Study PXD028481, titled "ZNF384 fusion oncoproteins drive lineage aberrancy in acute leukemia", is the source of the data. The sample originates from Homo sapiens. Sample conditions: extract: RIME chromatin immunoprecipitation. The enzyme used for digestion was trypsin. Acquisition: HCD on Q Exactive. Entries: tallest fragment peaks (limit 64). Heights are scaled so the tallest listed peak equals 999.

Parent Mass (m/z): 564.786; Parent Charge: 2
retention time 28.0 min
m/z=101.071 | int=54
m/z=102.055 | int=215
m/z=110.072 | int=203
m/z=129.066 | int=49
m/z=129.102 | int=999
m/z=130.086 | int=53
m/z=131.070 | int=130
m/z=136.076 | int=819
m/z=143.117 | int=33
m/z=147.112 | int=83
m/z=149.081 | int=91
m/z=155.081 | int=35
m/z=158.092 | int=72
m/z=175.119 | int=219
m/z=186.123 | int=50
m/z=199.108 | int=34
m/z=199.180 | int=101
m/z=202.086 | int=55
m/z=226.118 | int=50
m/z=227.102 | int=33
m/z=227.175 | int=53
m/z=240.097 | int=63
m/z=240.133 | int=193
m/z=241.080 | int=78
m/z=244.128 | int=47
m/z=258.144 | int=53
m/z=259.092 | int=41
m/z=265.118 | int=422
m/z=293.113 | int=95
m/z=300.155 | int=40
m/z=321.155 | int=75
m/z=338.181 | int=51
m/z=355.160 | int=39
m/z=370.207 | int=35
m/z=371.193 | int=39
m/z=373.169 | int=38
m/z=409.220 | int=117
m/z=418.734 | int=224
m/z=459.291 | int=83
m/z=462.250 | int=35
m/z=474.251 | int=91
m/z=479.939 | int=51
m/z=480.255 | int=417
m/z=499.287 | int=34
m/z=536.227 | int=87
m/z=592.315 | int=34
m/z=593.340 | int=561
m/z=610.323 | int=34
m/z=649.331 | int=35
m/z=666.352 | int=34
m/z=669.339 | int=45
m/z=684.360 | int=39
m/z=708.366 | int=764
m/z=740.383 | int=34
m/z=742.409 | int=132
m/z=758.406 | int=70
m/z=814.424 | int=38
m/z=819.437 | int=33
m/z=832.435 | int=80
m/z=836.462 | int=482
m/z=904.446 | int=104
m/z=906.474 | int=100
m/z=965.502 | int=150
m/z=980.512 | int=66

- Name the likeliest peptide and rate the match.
  1. YEKDIAAYR	firm

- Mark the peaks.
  [(175.119, "y(1)+ +R"), (338.181, "y(2)+ +Y"), (409.220, "y(3)+ +A"), (480.255, "y(4)+ +A"), (593.340, "y(5)+ +I"), (708.366, "y(6)+ +D"), (836.462, "y(7)+ +K"), (418.734, "y(7)++"), (965.502, "y(8)+ +E"), (293.113, "b(2)+ +YE"), (158.092, "y(1)-NH3+"), (321.155, "y(2)-NH3+"), (819.437, "y(7)-NH3+"), (474.251, "y(8)-H2O++"), (265.118, "a(2)+"), (240.133, "int(EK-H2O)"), (244.128, "int(KD)"), (258.144, "int(EK)"), (300.155, "int(DIA)"), (355.160, "int(EKD-H2O)"), (371.193, "int(DIAA)"), (373.169, "int(EKD)"), (102.055, "immonium E"), (136.076, "immonium Y")]